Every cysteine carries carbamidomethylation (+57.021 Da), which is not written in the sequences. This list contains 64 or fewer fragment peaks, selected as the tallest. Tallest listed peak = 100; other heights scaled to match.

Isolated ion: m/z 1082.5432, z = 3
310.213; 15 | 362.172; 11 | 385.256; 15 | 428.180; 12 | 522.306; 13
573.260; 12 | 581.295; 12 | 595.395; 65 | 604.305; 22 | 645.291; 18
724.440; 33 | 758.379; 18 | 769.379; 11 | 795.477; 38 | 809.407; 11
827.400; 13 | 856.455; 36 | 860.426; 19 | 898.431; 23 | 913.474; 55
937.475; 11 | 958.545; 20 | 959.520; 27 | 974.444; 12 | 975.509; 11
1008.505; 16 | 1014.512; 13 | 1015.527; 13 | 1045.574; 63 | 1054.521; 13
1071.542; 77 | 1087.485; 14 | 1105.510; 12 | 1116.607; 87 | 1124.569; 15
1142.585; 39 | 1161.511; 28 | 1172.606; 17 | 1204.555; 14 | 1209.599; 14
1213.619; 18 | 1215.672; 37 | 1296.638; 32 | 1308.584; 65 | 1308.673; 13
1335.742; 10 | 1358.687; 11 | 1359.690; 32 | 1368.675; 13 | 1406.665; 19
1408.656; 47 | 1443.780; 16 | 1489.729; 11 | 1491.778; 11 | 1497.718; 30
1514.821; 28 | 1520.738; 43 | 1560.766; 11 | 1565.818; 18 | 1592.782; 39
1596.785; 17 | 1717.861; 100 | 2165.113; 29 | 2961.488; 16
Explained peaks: {"385.256": "y_3 +PLR", "595.395": "y_5 +PL", "724.440": "y_6 +E", "795.477": "y_7 +A", "958.545": "y_8 +Y", "1045.574": "y_9 +S", "1116.607": "y_10 +A", "1215.672": "y_11 +V", "1443.780": "y_13 +DL", "1514.821": "y_14 +A", "645.291": "b_6", "758.379": "b_7 +L", "974.444": "b_9 +DT", "1105.510": "b_10 +M", "1204.555": "b_11 +V", "913.474": "y_18-NH3++", "1087.485": "b_10-H2O"}
Interpretation: AMAEELLDTMVAGADGGVADLVASYAEPLPLR [90%]
Modifications: none | Calculated mass: 3244.5996 Da | Precursor mass error: +2.5 ppm | Backbone bonds with an ion: 15 of 31 | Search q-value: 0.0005 | Protein match: Cholestanetriol 26-monooxygenase (vdh2, A0ABY3YRV0) | Taxon: Streptomyces rimosus | Neutral mass: 3244.608 Da | Order taken from the database: A1-L6, D8-T9, A12-V18, D20-L21, P28-L29, P30-R32

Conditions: organism=Streptomyces rimosus subsp. rimosus. Sample conditions: material: cells. The protein sample was treated with trypsin for digestion. Acquired on Q Exactive HF. The software merged each recognised isotope cluster into one peak at charge 1.